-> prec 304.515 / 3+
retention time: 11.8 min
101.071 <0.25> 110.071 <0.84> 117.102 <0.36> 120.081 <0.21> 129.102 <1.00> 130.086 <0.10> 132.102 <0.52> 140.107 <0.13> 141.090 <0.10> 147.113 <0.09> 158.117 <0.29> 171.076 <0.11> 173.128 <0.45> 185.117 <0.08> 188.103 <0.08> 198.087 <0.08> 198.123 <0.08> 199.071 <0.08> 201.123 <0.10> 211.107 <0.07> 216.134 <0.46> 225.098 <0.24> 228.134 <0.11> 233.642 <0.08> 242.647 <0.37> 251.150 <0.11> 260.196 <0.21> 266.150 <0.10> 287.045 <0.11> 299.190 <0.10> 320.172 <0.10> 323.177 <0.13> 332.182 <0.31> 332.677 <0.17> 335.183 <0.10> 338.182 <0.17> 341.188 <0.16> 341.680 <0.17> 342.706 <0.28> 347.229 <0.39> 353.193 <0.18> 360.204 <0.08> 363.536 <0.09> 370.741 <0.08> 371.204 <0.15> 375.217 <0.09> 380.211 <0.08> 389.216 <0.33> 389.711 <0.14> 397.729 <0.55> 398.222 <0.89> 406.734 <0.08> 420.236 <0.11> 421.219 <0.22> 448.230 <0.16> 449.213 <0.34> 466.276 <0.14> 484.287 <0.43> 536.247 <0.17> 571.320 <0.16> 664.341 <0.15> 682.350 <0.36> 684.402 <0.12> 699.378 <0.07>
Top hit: VQSLHSKL - low; alternatively NLLSHSKI - low
More than one peptide fits the precursor and some of the fragments.
Annotation (best match):
132.102	y1+
260.196	y2+
347.229	y3+
484.287	y4+
242.647	y4++
299.190	y5++
684.402	y6+
342.706	y6++
406.734	y7++
228.134	b2+
466.276	y4-H2O+
233.642	y4-H2O++
397.729	y7-H2O++
398.222	y7-NH3++
211.107	b2-NH3+
320.172	internal-SLH-H2O
335.183	internal-HSK-H2O
338.182	internal-SLH
353.193	internal-HSK
101.071	immonium Q
110.071	immonium H

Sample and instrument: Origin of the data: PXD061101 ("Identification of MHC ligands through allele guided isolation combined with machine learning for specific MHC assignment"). This one is from Homo sapiens. Sample conditions: strain: LP-1; material: cell line MHC class I immunopeptides; extract: 50% acetonitrile C18 elution. Measurement was carried out with no protease digestion. The instrument was Q Exactive, and the fragmentation method was HCD.